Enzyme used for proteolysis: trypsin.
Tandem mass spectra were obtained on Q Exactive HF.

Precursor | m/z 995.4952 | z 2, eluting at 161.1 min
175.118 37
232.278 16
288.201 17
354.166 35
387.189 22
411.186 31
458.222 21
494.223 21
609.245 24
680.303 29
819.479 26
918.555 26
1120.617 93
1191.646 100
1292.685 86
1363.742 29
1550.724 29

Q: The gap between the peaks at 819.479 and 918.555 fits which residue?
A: The gap is 99.076, which matches valine (V), residue mass 99.068.

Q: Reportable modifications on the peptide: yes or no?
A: Yes, namely cyclisation to pyroglutamate on the N-terminus.

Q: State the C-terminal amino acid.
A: Arginine [R].

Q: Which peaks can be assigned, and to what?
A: {"y1": 175.118, "b3": 354.166, "internal LGTD": 387.189, "b4": 411.186, "b5-H2O": 494.223, "b6-H2O": 609.245, "y7": 819.479, "y8": 918.555, "y10": 1120.617, "y11": 1191.646, "y12": 1292.685, "y13": 1363.742}

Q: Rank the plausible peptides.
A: [Gln->pyro-Glu]-QELGTDATASDVANLAFKR [99%]

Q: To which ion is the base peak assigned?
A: The peak at m/z 1191.646 is assigned to y11, which represents the last 11 residues (ASDVANLAFKR), charge 1+.

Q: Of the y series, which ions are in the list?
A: y1, y7, y8, y10, y11, y12 and y13.